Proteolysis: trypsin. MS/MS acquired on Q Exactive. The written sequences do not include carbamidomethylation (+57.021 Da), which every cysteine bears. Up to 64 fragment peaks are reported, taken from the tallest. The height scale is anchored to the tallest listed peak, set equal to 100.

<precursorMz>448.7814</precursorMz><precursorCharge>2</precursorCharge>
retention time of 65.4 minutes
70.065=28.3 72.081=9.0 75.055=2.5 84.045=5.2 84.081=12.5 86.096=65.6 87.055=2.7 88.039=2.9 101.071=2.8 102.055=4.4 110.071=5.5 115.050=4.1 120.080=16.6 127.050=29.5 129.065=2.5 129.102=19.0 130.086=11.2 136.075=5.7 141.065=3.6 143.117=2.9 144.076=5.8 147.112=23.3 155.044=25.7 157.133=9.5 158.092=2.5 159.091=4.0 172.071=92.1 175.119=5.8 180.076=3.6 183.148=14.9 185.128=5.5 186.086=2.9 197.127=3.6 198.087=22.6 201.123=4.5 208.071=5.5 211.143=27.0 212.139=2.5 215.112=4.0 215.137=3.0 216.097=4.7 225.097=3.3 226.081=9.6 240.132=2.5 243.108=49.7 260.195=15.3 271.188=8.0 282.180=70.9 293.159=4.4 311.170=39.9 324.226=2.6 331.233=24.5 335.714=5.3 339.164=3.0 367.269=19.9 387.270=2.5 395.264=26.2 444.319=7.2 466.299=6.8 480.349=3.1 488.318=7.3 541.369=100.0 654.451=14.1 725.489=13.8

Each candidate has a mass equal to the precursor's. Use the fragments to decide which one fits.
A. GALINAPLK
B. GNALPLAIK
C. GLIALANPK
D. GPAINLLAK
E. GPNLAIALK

Candidate B, GNALPLAIK.

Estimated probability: 0.99
Interpreted peaks: immonium P = 70.07, immonium K-17 = 84.08, immonium L/I = 86.10, immonium N = 87.06, y1-18 = 129.10, y1-17 = 130.09, a2 = 144.08, y1 = 147.11, b2-17 = 155.04, internal-AL-28 = 157.13, internal-NA-28 = 158.09, b2 = 172.07, internal-LP-28 = 183.15, internal-AL = 185.13, internal-NA = 186.09, internal-LP = 211.14, a3 = 215.11, b3-18 = 225.10, b3-17 = 226.08, b3 = 243.11, y2 = 260.20, y5(2+) = 271.19, internal-ALP = 282.18, internal-LPL = 324.23, y3 = 331.23, b4-17 = 339.16, internal-ALPL = 395.26, y4 = 444.32, y5 = 541.37, y6 = 654.45, y7 = 725.49